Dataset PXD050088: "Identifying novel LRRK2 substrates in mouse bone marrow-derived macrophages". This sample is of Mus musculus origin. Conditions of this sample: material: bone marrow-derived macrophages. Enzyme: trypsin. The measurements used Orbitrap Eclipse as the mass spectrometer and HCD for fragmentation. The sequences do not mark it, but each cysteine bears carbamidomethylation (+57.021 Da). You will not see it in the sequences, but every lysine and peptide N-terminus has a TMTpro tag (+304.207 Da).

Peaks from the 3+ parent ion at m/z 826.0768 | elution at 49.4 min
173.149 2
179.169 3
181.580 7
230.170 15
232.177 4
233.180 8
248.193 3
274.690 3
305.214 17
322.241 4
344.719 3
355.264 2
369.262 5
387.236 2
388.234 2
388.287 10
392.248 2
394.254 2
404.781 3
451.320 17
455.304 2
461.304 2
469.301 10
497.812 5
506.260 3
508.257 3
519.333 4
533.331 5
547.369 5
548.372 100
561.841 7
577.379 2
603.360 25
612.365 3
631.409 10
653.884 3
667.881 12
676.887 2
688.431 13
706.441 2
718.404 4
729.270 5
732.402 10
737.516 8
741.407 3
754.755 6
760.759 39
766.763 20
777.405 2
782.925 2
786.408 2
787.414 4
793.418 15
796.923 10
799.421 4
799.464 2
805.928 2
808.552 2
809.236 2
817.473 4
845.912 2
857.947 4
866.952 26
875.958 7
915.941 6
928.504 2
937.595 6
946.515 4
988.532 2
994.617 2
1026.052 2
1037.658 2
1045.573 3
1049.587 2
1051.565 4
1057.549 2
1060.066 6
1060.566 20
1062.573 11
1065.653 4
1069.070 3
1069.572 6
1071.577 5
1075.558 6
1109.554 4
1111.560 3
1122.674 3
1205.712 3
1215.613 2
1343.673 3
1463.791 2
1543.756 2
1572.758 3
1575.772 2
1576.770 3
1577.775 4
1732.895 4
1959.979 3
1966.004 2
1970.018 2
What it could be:
1) KAEGAGT(+79.97)EEEGT(+79.97)PK (0.99)
Error: -1.3 ppm | Intensity explained: 50% | Backbone bonds with an ion: 9 of 13 | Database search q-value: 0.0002 | Source protein: Brain acid soluble protein 1 (Basp1, Q91XV3) | Observed mass: 2475.209 Da | Order not fixed by the main ion series: T7-E10, G11-T12
Ion assignments: y1 at 451.320, y2 at 548.372, y2^2 at 274.690, y4 at 786.408, b1 at 737.516, b1^2 at 369.262, b2 at 808.552, b2^2 at 404.781, b3 at 937.595, b3^2 at 469.301, b4 at 994.617, b4^2 at 497.812, b5 at 1065.653, b5^2 at 533.331, b6 at 1122.674, b6^2 at 561.841, b10^2 at 845.912, y3-H3PO4 at 631.409, y4-H3PO4 at 688.431, y4-H3PO4^2 at 344.719, y5-H3PO4 at 817.473, y6-H3PO4 at 946.515, y7-H3PO4 at 1075.558, b7-H3PO4 at 1205.712, b7-H3PO4^2 at 603.360, b8-H3PO4^2 at 667.881, b9-H3PO4 at 1463.791, b9-H2O at 1543.756, b9-H3PO4^2 at 732.402, b10-H3PO4^2 at 796.923, b12-H3PO4^2 at 915.941, a5 at 1037.658, prec-H3PO4^3 at 793.418, cleaved tag at 305.214